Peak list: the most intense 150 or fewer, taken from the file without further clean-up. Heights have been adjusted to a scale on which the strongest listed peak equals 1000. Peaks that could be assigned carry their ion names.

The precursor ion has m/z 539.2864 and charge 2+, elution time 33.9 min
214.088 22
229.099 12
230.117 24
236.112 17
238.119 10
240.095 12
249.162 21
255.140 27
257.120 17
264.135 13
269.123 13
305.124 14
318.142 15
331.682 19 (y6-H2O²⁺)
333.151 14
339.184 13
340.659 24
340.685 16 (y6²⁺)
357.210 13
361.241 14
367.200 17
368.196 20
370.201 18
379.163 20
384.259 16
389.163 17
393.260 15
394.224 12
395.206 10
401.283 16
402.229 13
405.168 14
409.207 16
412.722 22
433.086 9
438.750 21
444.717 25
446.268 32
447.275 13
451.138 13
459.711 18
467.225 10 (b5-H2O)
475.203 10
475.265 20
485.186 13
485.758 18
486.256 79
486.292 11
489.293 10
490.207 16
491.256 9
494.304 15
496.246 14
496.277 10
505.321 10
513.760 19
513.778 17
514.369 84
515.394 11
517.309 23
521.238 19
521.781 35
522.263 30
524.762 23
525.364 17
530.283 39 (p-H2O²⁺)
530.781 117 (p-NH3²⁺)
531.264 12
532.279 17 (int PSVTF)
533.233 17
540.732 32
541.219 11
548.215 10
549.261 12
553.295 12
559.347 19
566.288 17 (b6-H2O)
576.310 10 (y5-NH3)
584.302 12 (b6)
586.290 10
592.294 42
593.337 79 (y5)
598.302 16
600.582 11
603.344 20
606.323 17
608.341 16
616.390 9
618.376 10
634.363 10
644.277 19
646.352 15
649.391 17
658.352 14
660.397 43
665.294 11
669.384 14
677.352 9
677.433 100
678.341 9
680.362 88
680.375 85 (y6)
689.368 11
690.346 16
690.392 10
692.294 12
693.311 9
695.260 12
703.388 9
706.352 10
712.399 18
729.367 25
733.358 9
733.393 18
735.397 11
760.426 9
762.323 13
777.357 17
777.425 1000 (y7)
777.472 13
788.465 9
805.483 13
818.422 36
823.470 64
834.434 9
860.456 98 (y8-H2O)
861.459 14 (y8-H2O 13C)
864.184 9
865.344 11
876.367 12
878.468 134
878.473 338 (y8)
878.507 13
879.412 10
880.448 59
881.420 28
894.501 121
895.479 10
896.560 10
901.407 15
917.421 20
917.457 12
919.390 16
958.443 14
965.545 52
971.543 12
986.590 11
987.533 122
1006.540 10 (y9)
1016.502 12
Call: AQTPSVTFAR 45%

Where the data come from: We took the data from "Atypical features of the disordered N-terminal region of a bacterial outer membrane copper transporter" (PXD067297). Sample from Caulobacter vibrioides NA1000. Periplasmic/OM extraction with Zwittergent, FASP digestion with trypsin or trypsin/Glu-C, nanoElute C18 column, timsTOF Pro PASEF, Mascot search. Conditions of this sample: strain: NA1000; medium: PYE. Cleaved with trypsin. Recorded on timsTOF Pro.